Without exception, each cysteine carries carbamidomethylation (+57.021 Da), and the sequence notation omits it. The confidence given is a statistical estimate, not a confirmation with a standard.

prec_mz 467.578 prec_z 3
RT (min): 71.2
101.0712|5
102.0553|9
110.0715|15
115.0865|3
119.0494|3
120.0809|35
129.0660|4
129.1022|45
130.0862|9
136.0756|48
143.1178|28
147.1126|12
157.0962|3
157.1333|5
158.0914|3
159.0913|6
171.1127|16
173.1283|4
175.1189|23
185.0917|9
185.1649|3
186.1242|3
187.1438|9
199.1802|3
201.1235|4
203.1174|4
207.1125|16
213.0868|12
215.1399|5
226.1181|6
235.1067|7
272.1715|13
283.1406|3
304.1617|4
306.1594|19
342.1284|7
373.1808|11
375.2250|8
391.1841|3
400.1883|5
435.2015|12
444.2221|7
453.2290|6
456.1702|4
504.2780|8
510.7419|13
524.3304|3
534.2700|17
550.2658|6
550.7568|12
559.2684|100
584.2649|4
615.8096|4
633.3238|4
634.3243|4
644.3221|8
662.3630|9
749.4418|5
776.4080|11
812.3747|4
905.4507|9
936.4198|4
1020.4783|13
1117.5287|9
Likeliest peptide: LGLPDENKVEMR
Match confidence: 99%
Modifications: none; Theoretical neutral mass: 1399.7129 Da; Intensity explained: 54%; Bonds covered: 11 of 11; Species: Mus musculus; Stretches of unproven order: none
Peak labels:
559.27 → y9++
143.12 → a2
175.12 → y1
306.16 → y2
534.27 → y4
171.11 → b2
510.74 → y8++
1020.48 → y8
213.09 → int. PD
550.76 → y9-NH3++
435.20 → y3
776.41 → y6
373.18 → y9+++
1117.53 → y9
102.06 → imm E
905.45 → y7
662.36 → y5
185.09 → int. PD-CO
644.32 → y11++
444.22 → y7-H2O++
342.13 → int. PDE
453.23 → y7++
550.27 → y9-H2O++
615.81 → y10++
456.17 → int. PDEN
584.26 → int. PDENK
158.09 → y1-NH3

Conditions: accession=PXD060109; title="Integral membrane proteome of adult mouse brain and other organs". Origin (species): Mus musculus. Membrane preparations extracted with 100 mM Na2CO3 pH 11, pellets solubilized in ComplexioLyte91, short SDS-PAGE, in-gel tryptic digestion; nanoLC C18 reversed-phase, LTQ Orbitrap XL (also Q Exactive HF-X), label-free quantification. Conditions of this sample: genotype: wild type; material: kidney; extract: integral membrane fraction (carbonate-extracted); time: adult. Digestion: trypsin.